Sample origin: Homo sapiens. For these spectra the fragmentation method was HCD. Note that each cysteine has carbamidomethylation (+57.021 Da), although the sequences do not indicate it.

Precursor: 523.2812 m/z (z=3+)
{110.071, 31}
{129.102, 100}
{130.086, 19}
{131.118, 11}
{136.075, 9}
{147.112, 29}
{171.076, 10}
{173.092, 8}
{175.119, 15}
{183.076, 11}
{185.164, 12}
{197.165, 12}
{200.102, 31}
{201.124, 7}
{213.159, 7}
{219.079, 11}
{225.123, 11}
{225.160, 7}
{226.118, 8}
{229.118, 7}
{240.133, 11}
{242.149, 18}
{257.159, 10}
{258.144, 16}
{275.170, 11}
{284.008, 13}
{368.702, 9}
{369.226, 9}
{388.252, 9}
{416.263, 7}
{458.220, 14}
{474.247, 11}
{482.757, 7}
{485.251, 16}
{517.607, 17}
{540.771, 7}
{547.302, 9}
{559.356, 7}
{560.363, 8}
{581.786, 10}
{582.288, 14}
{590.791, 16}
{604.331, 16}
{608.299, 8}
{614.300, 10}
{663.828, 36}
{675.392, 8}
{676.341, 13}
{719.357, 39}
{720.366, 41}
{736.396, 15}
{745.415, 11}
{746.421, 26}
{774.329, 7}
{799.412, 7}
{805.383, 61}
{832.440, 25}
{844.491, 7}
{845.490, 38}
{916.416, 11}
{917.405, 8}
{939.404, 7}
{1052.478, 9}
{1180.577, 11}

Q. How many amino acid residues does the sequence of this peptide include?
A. Number of residues: 13.

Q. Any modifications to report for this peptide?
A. No.

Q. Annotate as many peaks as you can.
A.
y1 +K: 147.112
y2 +Q: 275.170
y3 +I: 388.252
y5 +SE: 604.331
y6 +D: 719.357
y7 +L: 832.440
y8(2+) +H: 485.251
y10(2+) +EE: 614.300
y11(2+) +V: 663.828
y12(2+) +L: 720.366
b6: 736.396
b6(2+): 368.702
b8(2+) +LD: 482.757
b10 +SE: 1180.577
b10(2+): 590.791
y1-H2O: 129.102
y1-NH3: 130.086
y2-H2O: 257.159
y2-NH3: 258.144
y9-H2O(2+): 540.771
b2-NH3: 225.160
b8-NH3(2+): 474.247
b10-H2O(2+): 581.786
b10-NH3(2+): 582.288
precursor-NH3(3+): 517.607
LV-CO internal: 185.164
VE-CO internal: 201.124
LV internal: 213.159
VE internal: 229.118
IQ internal: 242.149
SEIQ internal: 458.220
imm. H: 110.071

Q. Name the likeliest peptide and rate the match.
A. KLVEEHLDSEIQK - 99%

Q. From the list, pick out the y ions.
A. y1, y2, y3, y5, y6, y7, y8, y10, y11 and y12.

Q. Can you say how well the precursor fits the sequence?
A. Computed m/z 523.2824, giving -2.3 ppm error.